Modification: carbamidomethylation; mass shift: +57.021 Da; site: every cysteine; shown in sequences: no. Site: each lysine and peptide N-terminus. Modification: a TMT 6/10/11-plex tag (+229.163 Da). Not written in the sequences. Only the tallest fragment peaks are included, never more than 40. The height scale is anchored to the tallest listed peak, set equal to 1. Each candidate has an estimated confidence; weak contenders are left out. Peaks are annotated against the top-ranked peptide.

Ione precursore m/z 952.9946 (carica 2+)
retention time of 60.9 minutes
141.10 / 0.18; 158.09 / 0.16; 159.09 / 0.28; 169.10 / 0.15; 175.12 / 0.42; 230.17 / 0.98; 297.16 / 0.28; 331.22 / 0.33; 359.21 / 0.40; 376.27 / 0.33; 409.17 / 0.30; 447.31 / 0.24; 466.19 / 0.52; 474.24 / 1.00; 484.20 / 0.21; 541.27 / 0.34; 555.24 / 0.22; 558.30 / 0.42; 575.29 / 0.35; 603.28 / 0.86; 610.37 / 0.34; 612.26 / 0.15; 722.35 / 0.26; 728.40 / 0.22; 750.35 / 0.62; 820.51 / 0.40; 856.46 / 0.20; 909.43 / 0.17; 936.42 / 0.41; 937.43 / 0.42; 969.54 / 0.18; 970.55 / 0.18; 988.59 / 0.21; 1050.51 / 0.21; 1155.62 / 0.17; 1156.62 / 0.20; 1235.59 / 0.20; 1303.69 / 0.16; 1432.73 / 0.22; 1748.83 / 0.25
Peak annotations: 141.10 -> int(PA-CO), 158.09 -> y(1)-NH3, 159.09 -> imm. W, 169.10 -> int(PA), 175.12 -> y(1), 230.17 -> intact tag, 297.16 -> int(PAQ), 331.22 -> a(1), 359.21 -> b(1), 474.24 -> b(2), 541.27 -> y(5)-NH3, 558.30 -> y(5), 575.29 -> a(3), 603.28 -> b(3), 722.35 -> a(4), 728.40 -> y(7), 750.35 -> b(4), 856.46 -> y(8), 936.42 -> b(5), 937.43 -> b(5) isotope, 969.54 -> y(9), 970.55 -> y(9) isotope, 1155.62 -> y(10), 1156.62 -> y(10) isotope
Possible identities:
* EDEFWLQGLPAQSR (confidence 0.90)
Chemical formula: C83[13C]4H130N21[15N]O26; Calculated monoisotopic mass: 1903.9631 Da; Error: +6.0 ppm; Share of listed intensity explained: 69%; Backbone bonds with an ion: 9 of 13; Stretches of unproven order: G8-L9, P10-S13

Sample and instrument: Proteolysis: trypsin.